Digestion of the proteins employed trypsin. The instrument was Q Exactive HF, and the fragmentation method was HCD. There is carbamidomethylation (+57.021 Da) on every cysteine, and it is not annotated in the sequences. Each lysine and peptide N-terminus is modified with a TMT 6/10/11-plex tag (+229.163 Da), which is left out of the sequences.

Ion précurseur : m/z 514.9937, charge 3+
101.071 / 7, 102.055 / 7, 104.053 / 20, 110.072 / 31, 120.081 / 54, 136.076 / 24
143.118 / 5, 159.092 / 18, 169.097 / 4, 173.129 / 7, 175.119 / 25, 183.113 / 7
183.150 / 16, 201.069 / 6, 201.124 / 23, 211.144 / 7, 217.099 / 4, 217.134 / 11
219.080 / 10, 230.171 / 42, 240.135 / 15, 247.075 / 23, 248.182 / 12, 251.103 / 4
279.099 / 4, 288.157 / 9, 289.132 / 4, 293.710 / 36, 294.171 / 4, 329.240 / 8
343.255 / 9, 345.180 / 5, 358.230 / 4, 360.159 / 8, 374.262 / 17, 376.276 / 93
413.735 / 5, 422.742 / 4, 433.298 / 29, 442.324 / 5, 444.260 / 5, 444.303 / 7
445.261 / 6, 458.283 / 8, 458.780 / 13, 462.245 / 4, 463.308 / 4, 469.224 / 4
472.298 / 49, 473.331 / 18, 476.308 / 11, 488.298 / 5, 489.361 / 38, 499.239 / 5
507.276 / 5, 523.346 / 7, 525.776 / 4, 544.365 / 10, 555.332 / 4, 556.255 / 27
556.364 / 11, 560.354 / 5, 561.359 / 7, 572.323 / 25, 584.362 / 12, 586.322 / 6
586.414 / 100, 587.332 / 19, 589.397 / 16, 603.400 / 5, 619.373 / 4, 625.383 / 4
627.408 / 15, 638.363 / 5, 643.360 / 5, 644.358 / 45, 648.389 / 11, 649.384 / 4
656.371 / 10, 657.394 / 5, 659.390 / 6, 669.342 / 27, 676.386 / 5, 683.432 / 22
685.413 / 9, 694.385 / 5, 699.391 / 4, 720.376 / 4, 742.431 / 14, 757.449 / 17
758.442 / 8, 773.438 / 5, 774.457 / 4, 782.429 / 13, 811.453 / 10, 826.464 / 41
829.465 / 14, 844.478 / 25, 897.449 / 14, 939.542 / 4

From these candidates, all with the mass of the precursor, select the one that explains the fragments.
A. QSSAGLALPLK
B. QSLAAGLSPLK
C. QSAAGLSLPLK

Candidate C.

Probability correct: 99%
Fragment assignments: 101.071 imm Q | 230.171 tag ion | 293.710 y3^2 | 358.230 b1 | 376.276 y1 | 445.261 b2 | 489.361 y2 | 586.414 y3 | 587.332 b4 | 644.358 b5 | 757.449 b6 | 826.464 b7-18 | 844.478 b7 | 939.542 b8-18